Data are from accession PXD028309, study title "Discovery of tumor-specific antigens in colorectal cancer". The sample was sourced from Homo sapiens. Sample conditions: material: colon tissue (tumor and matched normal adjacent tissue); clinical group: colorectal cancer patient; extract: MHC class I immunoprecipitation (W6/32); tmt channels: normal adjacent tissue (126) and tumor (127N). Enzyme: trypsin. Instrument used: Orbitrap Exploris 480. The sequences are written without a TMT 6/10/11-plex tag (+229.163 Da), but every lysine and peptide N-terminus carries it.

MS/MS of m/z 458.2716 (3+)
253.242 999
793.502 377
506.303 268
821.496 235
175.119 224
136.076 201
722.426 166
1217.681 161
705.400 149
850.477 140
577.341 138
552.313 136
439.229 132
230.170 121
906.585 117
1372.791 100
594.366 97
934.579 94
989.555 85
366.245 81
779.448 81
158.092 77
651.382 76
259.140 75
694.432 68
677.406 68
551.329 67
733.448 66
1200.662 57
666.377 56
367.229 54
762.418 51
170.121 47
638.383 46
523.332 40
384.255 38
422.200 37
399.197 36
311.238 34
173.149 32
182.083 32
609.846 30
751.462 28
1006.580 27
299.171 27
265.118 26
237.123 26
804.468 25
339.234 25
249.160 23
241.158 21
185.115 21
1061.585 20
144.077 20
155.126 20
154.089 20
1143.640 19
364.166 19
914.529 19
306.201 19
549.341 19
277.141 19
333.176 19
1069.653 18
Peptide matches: {"HRAQVIYTR": "firm"}
Elemental formula: C58[13C]4H102N19[15N]O15
Mass error: -0.6 ppm
Matched intensity: 60%
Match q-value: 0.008
Protein match: Small ribosomal subunit protein eS25 (RPS25, P62851)
Location: 103-111
Taxon: Homo sapiens
Observed mass: 1371.793 Da
Order taken from the database: Y7-T8
Marked peaks: y1 at 175.12, y3 at 439.23, y4 at 552.31, y5 at 651.38, y6 at 779.45, y7 at 850.48, y8 at 1006.58, b1 at 367.23, b2 at 523.33, b3 at 594.37, b4 at 722.43, b5 at 821.50, b6 at 934.58, y1-NH3 at 158.09, y2-NH3 at 259.14, y3-NH3 at 422.20, y6-NH3 at 762.42, y8-NH3 at 989.56, b2-NH3 at 506.30, b3-NH3 at 577.34, b4-NH3 at 705.40, b5-NH3 at 804.47, a1 at 339.23, a4 at 694.43, a5 at 793.50, a6 at 906.59, int YT-CO at 237.12, int YT at 265.12, int AQV at 299.17, Imm-Y at 136.08, whole tag at 230.17